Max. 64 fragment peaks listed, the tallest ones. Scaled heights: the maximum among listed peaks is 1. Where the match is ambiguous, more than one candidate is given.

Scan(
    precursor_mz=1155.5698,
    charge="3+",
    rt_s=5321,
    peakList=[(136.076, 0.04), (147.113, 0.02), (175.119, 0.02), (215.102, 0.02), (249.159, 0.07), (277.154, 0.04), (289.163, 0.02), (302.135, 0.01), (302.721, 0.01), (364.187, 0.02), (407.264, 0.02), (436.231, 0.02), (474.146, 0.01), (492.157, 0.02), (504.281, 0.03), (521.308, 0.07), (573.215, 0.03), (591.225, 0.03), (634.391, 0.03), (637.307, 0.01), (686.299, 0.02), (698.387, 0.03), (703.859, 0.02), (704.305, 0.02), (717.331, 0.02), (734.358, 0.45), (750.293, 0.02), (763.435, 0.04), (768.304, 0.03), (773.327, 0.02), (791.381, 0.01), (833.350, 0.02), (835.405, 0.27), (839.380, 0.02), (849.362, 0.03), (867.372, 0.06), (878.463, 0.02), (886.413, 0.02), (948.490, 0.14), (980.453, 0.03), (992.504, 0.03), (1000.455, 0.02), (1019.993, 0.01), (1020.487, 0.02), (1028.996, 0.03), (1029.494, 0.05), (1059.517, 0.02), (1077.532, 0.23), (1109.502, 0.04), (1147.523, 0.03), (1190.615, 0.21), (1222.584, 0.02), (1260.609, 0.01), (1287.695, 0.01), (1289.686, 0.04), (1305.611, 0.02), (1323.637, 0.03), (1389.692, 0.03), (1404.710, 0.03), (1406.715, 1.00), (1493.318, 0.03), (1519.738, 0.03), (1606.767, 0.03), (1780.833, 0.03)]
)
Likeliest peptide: [+42.0106]-GLVSC[+57.0215]TFFLAVNGLYSSSDDVIELTPSNFNR
Estimated confidence: 90%
Close rivals: none in contention
PTMs: acetylation on the N-terminus and carbamidomethylation on C5
Precursor error: +7.8 ppm
Matched intensity: 49%
Bond coverage: 15 of 30
Protein: Protein disulfide-isomerase A6 (PDIA6, Q15084)
Location: 7-37
Organism: Homo sapiens
Observed mass: 3463.688 Da
Order not shown by the fragments: G1-G13, L14-Y15, S27-N28
Peak assignments: 136.076 (imm(Y)) | 175.119 (y1) | 215.102 (int. DV) | 249.159 (int. LY-CO) | 277.154 (int. LY) | 289.163 (y2) | 364.187 (int. LYS) | 436.231 (y3) | 637.307 (y5) | 717.331 (y6-NH3) | 734.358 (y6) | 835.405 (y7) | 948.490 (y8) | 1019.993 (y18-H2O 2+) | 1020.487 (y18-NH3 2+) | 1028.996 (y18 2+) | 1029.494 (y18 2+ 13C) | 1059.517 (y9-H2O) | 1077.532 (y9) | 1190.615 (y10) | 1289.686 (y11) | 1404.710 (y12) | 1519.738 (y13) | 1606.767 (y14) | 1780.833 (y16)

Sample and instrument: Source species: Homo sapiens. Recorded for this sample: material: saliva; clinical group: healthy; fraction: 7. Spectra were acquired by HCD fragmentation.